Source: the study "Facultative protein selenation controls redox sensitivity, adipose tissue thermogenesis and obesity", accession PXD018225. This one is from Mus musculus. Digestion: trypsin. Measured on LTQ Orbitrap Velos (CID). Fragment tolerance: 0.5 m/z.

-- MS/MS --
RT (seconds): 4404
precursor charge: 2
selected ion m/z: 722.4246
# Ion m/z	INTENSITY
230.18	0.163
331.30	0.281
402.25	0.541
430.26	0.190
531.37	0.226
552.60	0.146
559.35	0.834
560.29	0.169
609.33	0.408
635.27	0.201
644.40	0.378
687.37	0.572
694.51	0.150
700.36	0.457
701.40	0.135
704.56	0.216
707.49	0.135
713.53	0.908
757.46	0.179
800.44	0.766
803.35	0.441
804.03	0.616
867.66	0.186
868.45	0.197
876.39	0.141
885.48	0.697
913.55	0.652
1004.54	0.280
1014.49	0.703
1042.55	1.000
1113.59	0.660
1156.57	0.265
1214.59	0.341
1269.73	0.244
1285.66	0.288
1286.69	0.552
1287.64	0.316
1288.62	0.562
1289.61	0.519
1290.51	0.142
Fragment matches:
331.30,a1
531.37,a3 or y4
559.35,b3
560.29,b3 13C
644.40,y5
687.37,b4
713.53,prec-H2O++
757.46,y6
800.44,b5
868.45,y7-NH3
885.48,y7
913.55,b6
1156.57,b8
1269.73,b9
Leading candidate: (tmt)-ELSQLLNEIR
ID confidence: good, 95%
Mods: a TMT 6/10/11-plex tag on the N-terminus
Chemical formula: C60[13C]4H111N16[15N]O20
Precursor mass error: +3.5 ppm
Explained intensity: 40%
Cleavages seen: 6 of 9
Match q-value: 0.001
Protein match: Keratin-like protein KRT222 (Krt222, Q8CCX5)
Residues: 2-11
Organism: Mus musculus
Neutral mass: 1442.835 Da